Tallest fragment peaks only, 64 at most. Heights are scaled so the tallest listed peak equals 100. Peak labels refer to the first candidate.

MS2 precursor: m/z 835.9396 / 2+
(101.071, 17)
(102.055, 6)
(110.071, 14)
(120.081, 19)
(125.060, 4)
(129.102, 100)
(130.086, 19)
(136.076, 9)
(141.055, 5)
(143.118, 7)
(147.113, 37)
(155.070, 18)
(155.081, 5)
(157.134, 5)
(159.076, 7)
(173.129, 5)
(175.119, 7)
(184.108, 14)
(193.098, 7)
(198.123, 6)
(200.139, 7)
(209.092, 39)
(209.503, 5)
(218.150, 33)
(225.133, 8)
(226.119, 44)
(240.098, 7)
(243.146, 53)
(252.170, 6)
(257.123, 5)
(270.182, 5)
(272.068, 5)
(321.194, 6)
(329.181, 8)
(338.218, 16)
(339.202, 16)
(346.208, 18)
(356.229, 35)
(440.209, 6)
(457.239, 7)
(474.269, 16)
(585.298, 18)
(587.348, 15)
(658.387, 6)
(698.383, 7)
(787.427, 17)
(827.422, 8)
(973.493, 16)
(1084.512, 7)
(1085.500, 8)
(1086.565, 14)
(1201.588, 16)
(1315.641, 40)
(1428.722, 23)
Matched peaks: 147.113 -> y1 +K | 218.150 -> y2 +A | 346.208 -> y3 +Q | 474.269 -> y4 +Q | 587.348 -> y5 +L | 658.387 -> y6 +A | 787.427 -> y7 +E | 973.493 -> y8 +E[Carbamidomethyl] | 1086.565 -> y9 +L | 1201.588 -> y10 +D | 1315.641 -> y11 +N | 1428.722 -> y12 +L | 243.146 -> b2 +NK | 356.229 -> b3 +L | 585.298 -> b5 +ND | 698.383 -> b6 +L | 1084.512 -> b9 +E[Carbamidomethyl]EA | 129.102 -> y1-H2O | 130.086 -> y1-NH3 | 200.139 -> y2-H2O | 329.181 -> y3-NH3 | 457.239 -> y4-NH3 | 225.133 -> b2-H2O | 226.119 -> b2-NH3 | 338.218 -> b3-H2O | 339.202 -> b3-NH3 | 827.422 -> prec-NH3 2+ | 257.123 -> internal QQ | 101.071 -> immonium Q | 102.055 -> immonium E
Call: NKLNDLE[Carbamidomethyl]EALQQAK (prob. 0.50); NKLNDLEE[Carbamidomethyl]ALQQAK (prob. 0.25)
The peaks do not settle the modification site.
Precursor neutral mass: 1669.865 Da

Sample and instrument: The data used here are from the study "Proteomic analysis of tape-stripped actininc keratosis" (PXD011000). The sample is from Homo sapiens. The sample: material: skin stratum corneum (tape strip); clinical group: normal skin. Proteins were proteolysed with trypsin. The fragmentation method was HCD, and the measurements were made on Q Exactive.